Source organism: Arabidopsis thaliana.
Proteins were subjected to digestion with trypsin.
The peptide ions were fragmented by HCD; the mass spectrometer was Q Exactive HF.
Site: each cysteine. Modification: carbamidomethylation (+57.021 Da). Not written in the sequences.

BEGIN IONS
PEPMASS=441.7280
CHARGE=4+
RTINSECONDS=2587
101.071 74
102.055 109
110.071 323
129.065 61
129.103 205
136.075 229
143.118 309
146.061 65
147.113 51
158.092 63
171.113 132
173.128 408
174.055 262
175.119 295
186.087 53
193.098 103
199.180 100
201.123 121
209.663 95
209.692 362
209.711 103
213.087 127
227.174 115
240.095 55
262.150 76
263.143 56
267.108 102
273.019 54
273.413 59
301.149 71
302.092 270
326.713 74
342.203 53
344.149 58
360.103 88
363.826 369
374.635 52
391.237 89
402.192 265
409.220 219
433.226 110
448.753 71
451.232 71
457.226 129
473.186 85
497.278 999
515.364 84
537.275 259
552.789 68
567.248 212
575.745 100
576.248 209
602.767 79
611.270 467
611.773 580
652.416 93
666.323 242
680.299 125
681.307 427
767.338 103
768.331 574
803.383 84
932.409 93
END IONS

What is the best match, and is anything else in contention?
LLDDEGQPDEHVIRK, confident

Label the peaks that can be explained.
y8++ = 497.278, imm. H = 110.071, y1-H2O = 129.103, b4 = 457.226, b2 = 227.174, imm. E = 102.055, a2 = 199.180, y5 = 652.416, y6++ = 391.237, int. DDE = 360.103, int. LDDE = 473.186, y4 = 515.364, y5++ = 326.713, imm. Q = 101.071, y7++ = 448.753, y9-NH3++ = 552.789, b3 = 342.203, y1 = 147.113

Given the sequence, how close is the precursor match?
The expected m/z is 441.7285, making the error -1.2 ppm.

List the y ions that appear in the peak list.
y1, y4, y5, y6, y7 and y8.